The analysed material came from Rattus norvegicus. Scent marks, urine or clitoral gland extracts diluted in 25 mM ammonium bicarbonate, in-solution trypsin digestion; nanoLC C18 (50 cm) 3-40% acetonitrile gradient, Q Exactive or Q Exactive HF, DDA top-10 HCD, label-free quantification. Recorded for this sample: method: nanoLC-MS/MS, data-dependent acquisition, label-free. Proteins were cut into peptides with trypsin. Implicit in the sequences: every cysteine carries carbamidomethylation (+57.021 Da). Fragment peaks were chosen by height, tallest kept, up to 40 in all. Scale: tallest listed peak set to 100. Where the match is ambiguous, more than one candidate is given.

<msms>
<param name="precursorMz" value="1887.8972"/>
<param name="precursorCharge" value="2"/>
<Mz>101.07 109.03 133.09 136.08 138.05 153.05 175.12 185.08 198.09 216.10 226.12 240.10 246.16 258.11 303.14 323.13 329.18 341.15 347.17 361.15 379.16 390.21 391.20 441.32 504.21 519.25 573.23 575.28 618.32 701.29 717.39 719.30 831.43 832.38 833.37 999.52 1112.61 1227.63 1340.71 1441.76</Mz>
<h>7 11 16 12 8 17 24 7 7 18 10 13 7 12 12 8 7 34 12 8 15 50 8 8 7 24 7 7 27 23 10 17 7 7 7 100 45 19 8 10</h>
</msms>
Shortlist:
1. EQTYNTLLCPQDAELQENWTLDLPANVVEGSAR (fairly confident, 90%)
PTMs: only the fixed ones; Molecular formula: C162H252N44O58S; Calculated mass: 3773.7843 Da; Mass error: -1.2 ppm; Cleavages seen: 13 of 32; Order not shown by the fragments: E1-Q2, T3-W19, P24-A25, G30-S31
Peak assignments:
imm(Q)	101.07
imm(Y)	136.08
y1	175.12
int(NT-H2O)	198.09
int(NT)	216.10
int(PQ)	226.12
b2-H2O	240.10
y2	246.16
b2	258.11
int(NTL)	329.18
b3-H2O	341.15
int(TYN-H2O)	361.15
int(TYN)	379.16
y4	390.21
b4-H2O	504.21
y5	519.25
y6	618.32
y7	717.39
b6-H2O	719.30
y8	831.43
b7-H2O	832.38
b7-NH3	833.37
y10	999.52
y11	1112.61
y12	1227.63
y13	1340.71
y14	1441.76